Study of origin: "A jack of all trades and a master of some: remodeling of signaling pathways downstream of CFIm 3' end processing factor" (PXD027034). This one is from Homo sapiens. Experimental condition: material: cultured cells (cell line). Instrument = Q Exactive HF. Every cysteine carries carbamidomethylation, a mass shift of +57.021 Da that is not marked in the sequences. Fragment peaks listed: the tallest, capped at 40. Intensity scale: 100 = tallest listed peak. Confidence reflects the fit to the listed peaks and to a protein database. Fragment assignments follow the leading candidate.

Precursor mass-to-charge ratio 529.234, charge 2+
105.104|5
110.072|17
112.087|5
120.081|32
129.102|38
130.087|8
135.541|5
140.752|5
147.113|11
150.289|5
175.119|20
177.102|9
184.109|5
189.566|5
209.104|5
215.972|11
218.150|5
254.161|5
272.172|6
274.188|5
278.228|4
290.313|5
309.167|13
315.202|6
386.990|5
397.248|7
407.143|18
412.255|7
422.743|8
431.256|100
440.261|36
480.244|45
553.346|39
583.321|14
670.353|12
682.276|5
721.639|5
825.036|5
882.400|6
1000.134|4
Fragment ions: no ion series assigned
Peptide: unassigned